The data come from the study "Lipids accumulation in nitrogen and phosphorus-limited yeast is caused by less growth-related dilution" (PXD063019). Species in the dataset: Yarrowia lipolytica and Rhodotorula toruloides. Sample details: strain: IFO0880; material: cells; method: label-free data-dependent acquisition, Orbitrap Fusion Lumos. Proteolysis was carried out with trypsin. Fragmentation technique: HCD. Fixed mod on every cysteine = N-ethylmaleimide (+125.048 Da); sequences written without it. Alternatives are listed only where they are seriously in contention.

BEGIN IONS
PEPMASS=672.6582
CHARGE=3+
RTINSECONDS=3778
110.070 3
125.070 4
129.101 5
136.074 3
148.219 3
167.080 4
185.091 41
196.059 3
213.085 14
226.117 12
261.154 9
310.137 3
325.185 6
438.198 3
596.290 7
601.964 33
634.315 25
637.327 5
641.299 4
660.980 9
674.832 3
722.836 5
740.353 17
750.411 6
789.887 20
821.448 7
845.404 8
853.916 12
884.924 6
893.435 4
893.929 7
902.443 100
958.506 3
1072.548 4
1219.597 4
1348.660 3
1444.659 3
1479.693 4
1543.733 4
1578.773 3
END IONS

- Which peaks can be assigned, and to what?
  261.154 y2 | 637.327 y5 | 750.411 y6 | 821.448 y7 | 958.506 y8 | 1072.548 y9 | 1348.660 y11 | 674.832 y11^2+ | 1479.693 y12 | 740.353 y12^2+ | 1578.773 y13 | 789.887 y13^2+ | 853.916 y14^2+ | 902.443 y15^2+ | 601.964 y15^3+ | 634.315 y16^3+ | 213.085 b2 | 310.137 b3 | 438.198 b4 | 129.101 y1-H2O | 845.404 y14-NH3^2+ | 893.435 y15-H2O^2+ | 893.929 y15-NH3^2+ | 185.091 a2 | 226.117 int PQ | 325.185 int PQV | 110.070 imm H | 136.074 imm Y

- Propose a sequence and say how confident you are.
  DPPQVMEFNHAINYVNK
Probability: 99%
Could also be: none